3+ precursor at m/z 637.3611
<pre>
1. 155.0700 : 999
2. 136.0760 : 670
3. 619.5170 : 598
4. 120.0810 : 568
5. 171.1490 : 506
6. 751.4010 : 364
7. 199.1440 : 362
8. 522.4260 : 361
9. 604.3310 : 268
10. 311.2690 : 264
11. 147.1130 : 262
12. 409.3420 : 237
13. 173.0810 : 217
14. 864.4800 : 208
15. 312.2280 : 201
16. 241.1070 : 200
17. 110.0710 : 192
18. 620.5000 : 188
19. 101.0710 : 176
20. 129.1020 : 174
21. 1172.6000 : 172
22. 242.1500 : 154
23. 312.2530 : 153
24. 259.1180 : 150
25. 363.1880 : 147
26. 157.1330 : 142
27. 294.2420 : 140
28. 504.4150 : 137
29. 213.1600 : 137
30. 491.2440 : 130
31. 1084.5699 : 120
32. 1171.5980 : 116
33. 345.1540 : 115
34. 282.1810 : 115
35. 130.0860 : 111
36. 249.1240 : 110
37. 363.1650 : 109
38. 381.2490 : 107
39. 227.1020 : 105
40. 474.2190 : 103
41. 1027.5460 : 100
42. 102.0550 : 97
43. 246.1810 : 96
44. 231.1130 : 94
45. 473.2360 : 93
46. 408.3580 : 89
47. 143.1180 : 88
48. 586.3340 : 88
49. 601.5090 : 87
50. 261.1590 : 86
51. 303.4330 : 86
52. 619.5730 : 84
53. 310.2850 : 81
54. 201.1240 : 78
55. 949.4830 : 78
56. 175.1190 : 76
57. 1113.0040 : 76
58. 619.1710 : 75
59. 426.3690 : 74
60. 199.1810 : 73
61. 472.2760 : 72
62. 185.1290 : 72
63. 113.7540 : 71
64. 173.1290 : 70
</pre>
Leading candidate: VVLVSLQSGYLFIQTDK
Conf.: firm
Modifications: none | Elemental formula: C89H144N20O26 | Error: +2.8 ppm | Bond coverage: 11 of 16 | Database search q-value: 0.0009 | Protein's organism: Homo sapiens | Residues whose order the peaks leave open: V4-Q7, T15-D16
Assignments:
| m/z | ion |
|---|---|
| 101.0710 | Imm-Q |
| 120.0810 | Imm-F |
| 129.1020 | y1-H2O |
| 130.0860 | y1-NH3 |
| 136.0760 | Imm-Y |
| 147.1130 | y1 |
| 171.1490 | a2 |
| 199.1440 | b2 |
| 312.2280 | b3 |
| 363.1880 | y3 |
| 473.2360 | y4-H2O |
| 474.2190 | y4-NH3 |
| 491.2440 | y4 |
| 604.3310 | y5 |
| 751.4010 | y6 |
| 864.4800 | y7 |
| 1027.5460 | y8 |
| 1084.5699 | y9 |
| 1171.5980 | y10 |

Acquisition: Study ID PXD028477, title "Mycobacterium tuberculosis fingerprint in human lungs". Species in the dataset: Homo sapiens and Mycobacterium tuberculosis H37Rv. Experimental condition: material: exhaled breath condensate; extract: total protein, trypsin digest. Proteins were cut into peptides with trypsin. Instrument | Q Exactive HF-X.